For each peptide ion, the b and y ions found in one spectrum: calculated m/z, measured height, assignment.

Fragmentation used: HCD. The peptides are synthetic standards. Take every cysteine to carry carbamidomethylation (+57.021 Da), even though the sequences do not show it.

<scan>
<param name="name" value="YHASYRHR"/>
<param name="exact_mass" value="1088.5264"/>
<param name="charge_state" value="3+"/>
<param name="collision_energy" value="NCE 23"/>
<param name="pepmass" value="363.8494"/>
<mz>175.119 301.130 359.691 395.209 458.215 463.739</mz>
<intensity>207 270 134 1000 54 649</intensity>
<assignment>"y1" "b2" "y5^2+" "y6^2+" "b7^2+" "y7^2+"</assignment>
</scan>

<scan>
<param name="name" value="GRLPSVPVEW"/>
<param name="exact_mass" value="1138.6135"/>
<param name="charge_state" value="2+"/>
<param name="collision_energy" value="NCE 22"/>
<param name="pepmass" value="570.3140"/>
<mz>205.097 214.130 327.214 334.140 354.214 403.748 468.269 511.299 530.261 610.367 629.329 707.420 806.488 813.414 926.498 935.531</mz>
<intensity>624 12 12 231 120 127 330 23 731 982 13 16 643 24 13 1000</intensity>
<assignment>"y1" "b2" "b3" "y2" "b7^2+" "b8^2+" "b9^2+" "b5" "y4" "b6" "y5" "b7" "b8" "y7" "y8" "b9"</assignment>
</scan>

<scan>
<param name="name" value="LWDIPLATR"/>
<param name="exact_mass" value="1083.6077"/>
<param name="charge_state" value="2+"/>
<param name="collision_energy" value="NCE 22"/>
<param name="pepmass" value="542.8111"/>
<mz>175.119 276.167 279.174 300.171 335.716 347.204 415.198 460.288 486.269 528.282 557.341 625.334 670.425 738.419 785.452 809.456 910.503 971.531</mz>
<intensity>6 12 8 533 5 16 541 17 97 208 1000 7 127 3 757 4 2 51</intensity>
<assignment>"y1" "y2" "y5^2+" "b2" "y6^2+" "y3" "b3" "y4" "y8^2+" "b4" "y5" "b5" "y6" "b6" "y7" "b7" "b8" "y8"</assignment>
</scan>

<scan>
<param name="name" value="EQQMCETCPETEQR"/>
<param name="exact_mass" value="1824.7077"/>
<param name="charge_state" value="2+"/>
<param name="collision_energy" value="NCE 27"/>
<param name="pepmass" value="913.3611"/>
<mz>258.108 303.178 386.167 432.220 517.208 533.268 655.261 759.363 784.811 806.281 919.394 1020.441 1067.359 1149.484 1309.515 1440.555 1568.614</mz>
<intensity>133 112 181 159 73 175 82 1000 88 57 405 476 68 309 649 408 130</intensity>
<assignment>"b2" "y2" "b3" "y3" "b4" "y4" "y10^2+" "y6" "y12^2+" "b6" "y7" "y8" "b8" "y9" "y10" "y11" "y12"</assignment>
</scan>

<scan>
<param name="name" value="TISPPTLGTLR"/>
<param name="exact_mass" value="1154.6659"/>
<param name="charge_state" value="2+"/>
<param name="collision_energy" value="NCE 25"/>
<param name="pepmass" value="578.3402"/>
<mz>175.119 215.139 288.203 302.171 379.232 389.251 399.224 427.758 446.272 471.274 496.277 559.356 660.404 710.408 757.457 854.509 941.541</mz>
<intensity>8 254 3 154 90 5 10 1000 46 525 12 18 21 5 259 236 580</intensity>
<assignment>"y1" "b2" "y2" "b3" "y7^2+" "y3" "b4" "y8^2+" "y4" "y9^2+" "b5" "y5" "y6" "b7" "y7" "y8" "y9"</assignment>
</scan>

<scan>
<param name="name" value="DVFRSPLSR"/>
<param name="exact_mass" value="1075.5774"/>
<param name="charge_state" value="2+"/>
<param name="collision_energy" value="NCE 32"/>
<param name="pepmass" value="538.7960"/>
<mz>175.119 215.103 262.151 351.682 358.214 431.748 472.288 481.283 518.272 559.320 605.304 815.441 902.473</mz>
<intensity>336 112 29 28 24 62 166 1000 99 290 72 153 148</intensity>
<assignment>"y1" "b2" "y2" "b6^2+" "y6^2+" "y7^2+" "y4" "y8^2+" "b4" "y5" "b5" "b7" "b8"</assignment>
</scan>

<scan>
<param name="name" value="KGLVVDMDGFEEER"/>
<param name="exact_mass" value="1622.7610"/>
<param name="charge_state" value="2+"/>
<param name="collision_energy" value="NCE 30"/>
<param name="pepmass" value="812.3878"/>
<mz>175.119 186.124 299.208 304.162 398.276 433.204 497.345 562.247 612.372 709.315 743.412 766.337 858.439 881.364 1012.404 1062.529 1127.431 1191.571 1226.499 1320.614 1325.568 1495.673</mz>
<intensity>383 97 377 353 855 116 357 61 292 48 58 841 287 281 576 51 1000 61 991 70 278 127</intensity>
<assignment>"y1" "b2" "b3" "y2" "b4" "y3" "b5" "y4" "b6" "y5" "b7" "y6" "b8" "y7" "y8" "b10" "y9" "b11" "y10" "b12" "y11" "y13"</assignment>
</scan>